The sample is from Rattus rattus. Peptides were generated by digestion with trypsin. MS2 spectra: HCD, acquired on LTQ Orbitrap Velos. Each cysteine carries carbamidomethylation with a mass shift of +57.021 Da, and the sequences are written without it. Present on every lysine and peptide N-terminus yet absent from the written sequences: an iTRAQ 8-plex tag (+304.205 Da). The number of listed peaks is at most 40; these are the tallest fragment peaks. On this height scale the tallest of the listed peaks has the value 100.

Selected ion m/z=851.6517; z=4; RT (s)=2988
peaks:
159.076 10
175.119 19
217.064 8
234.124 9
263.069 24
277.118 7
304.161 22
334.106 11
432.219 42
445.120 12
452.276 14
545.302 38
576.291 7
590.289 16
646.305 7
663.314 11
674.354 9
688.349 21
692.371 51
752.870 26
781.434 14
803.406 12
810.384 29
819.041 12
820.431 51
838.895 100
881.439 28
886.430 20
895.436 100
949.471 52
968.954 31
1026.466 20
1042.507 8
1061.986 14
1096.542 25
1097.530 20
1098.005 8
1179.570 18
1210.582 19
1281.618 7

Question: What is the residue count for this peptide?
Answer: Its length is 26 residues.

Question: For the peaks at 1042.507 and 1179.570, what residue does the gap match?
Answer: Between the peaks lies a gap of 137.063, matching histidine (H), for which the residue mass is 137.059.

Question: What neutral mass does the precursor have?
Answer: 3402.578 Da, where the mass equals 4 times (m/z − 1.00728).

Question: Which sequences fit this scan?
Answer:
- FTLDCTHPVEDGIM[Oxidation]DAANFEQFLQER (near certain)

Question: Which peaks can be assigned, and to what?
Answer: y1 = 175.119; int. M[Oxidation]D = 263.069; int. FE = 277.118; y2 = 304.161; int. M[Oxidation]DA = 334.106; y3 = 432.219; b1 = 452.276; y4 = 545.302; b7(2+) = 590.289; y5-18 = 674.354; b9(2+) = 688.349; y5 = 692.371; b10(2+) = 752.870; b4 = 781.434; y6-17 = 803.406; b11(2+) = 810.384; y6 = 820.431; b12(2+) = 838.895; b13-18(2+) = 886.430; b13(2+) = 895.436; y7 = 949.471; b14(2+) = 968.954; b15(2+) = 1026.466; b6 = 1042.507; b16(2+) = 1061.986; y8 = 1096.542; y8 isotope = 1097.530; b7 = 1179.570; y9 = 1210.582; y10 = 1281.618

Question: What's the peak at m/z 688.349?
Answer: m/z: 688.349 | Ion: b9(2+) | Description: the first 9 residues (FTLDCTHPV), charge 2+

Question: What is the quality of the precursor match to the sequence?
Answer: Theoretical m/z 851.6524; mass error -0.8 ppm.

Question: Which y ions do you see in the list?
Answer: y1, y2, y3, y4, y5, y6, y7, y8, y9 and y10.

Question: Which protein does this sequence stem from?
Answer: Large ribosomal subunit protein eL22 (Rpl22, P47198, Rattus norvegicus), residues 21 to 46.